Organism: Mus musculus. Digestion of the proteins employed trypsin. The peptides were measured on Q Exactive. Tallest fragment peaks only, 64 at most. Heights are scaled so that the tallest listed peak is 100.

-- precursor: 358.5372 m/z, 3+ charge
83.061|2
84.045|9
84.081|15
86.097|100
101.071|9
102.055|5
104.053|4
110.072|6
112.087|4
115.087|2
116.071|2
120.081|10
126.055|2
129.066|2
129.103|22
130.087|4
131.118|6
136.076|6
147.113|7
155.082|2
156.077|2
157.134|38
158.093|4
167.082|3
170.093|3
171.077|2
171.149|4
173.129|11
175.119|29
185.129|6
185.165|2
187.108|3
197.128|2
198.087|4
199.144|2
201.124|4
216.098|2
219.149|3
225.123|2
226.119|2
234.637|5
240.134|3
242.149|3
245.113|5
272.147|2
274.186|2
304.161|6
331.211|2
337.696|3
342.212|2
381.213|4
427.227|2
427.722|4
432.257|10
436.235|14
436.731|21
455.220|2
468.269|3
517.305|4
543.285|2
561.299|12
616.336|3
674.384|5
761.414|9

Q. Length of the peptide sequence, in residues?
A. Peptide length = 9 residues.

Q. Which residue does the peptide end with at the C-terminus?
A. Arginine, symbol R.

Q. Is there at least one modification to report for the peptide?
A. No, none to report.

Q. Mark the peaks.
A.
* 84.045 = imm. E-H2O
* 84.081 = imm. K-NH3
* 86.097 = imm. L/I
* 101.071 = imm. Q
* 102.055 = imm. E
* 112.087 = imm. R-NH3
* 157.134 = a(2)
* 158.093 = y(1)-NH3
* 173.129 = internal SI-CO
* 175.119 = y(1)
* 185.129 = b(2)
* 198.087 = internal QS-H2O
* 201.124 = internal SI
* 216.098 = internal QS
* 242.149 = internal LQ
* 272.147 = y(4)-H2O²⁺
* 304.161 = y(2)
* 337.696 = y(5)²⁺
* 381.213 = y(6)²⁺
* 432.257 = y(3)
* 436.235 = y(7)-H2O²⁺
* 436.731 = y(7)-NH3²⁺
* 543.285 = y(4)-H2O
* 561.299 = y(4)
* 674.384 = y(5)
* 761.414 = y(6)

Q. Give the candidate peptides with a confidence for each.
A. ALQSIEKER (very high)

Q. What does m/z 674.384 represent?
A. The ion at m/z 674.384 is y(5), corresponding to the last 5 residues (IEKER), charge 1+.

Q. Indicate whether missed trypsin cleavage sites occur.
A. 1; cleavage was missed after K7.

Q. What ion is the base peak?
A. The m/z 86.097 peak is imm. L/I, meaning the immonium ion of leucine or isoleucine.